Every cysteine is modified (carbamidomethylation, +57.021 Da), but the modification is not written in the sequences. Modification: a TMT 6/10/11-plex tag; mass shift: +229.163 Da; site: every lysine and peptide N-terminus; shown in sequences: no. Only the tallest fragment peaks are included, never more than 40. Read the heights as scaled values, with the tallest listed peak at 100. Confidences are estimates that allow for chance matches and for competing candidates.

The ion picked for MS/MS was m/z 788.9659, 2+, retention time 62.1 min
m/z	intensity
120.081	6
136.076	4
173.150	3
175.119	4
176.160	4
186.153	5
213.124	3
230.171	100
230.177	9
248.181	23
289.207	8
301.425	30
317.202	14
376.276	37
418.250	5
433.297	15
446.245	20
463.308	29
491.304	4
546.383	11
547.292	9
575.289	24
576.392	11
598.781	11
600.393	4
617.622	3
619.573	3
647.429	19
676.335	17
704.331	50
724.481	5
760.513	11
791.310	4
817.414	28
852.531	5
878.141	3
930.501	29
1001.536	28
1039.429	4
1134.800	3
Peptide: SEEEILAISK
Confidence: 0.99
PTMs: only the fixed ones | Precursor mass error: +3.0 ppm | Species: Mus musculus
Peak labels: 230.17 cleaved tag, 289.21 a1, 317.20 b1, 376.28 y1, 418.25 a2, 446.25 b2, 463.31 y2, 547.29 a3, 575.29 b3, 576.39 y3, 647.43 y4, 676.34 a4, 704.33 b4, 760.51 y5, 817.41 b5, 930.50 b6, 1001.54 b7

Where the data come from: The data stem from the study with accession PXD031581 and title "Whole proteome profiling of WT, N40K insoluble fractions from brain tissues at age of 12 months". The sample is from Mus musculus. The digesting enzyme was trypsin. Tandem mass spectra were obtained on Q Exactive HF by means of HCD fragmentation.